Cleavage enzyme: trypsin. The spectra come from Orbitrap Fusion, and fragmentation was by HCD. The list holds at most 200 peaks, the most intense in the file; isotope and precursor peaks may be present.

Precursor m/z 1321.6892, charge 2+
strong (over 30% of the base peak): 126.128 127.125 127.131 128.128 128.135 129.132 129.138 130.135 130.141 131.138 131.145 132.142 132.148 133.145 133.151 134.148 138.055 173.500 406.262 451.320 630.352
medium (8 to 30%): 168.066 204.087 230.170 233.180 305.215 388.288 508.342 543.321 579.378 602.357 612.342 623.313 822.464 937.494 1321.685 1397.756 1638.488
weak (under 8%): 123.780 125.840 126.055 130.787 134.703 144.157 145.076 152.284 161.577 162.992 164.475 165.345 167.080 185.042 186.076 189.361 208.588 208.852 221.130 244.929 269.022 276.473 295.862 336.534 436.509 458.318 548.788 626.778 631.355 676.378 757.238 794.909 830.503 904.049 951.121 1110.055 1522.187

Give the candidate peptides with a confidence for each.
(tmtpro)-THSPQTSAMLFTVDNEAGK(tmtpro)
Probability correct: 99%

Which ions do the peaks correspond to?
451.320 → y1+
508.342 → y2+
579.378 → y3+
822.464 → y5+
937.494 → y6+
1397.756 → y10+
406.262 → b1+
543.321 → b2+
630.352 → b3+
623.313 → b9++
1110.055 → y18-H2O++
612.342 → b3-H2O+
794.909 → b12-H2O++
602.357 → a3+
1321.685 → parent++
305.215 → tag ion
126.128 → reporter
127.125 → reporter
127.131 → reporter
128.128 → reporter
128.135 → reporter
129.132 → reporter
129.138 → reporter
130.135 → reporter
130.141 → reporter
131.138 → reporter
131.145 → reporter
132.142 → reporter
132.148 → reporter
133.145 → reporter
133.151 → reporter
134.148 → reporter
631.355 → b3+ isotope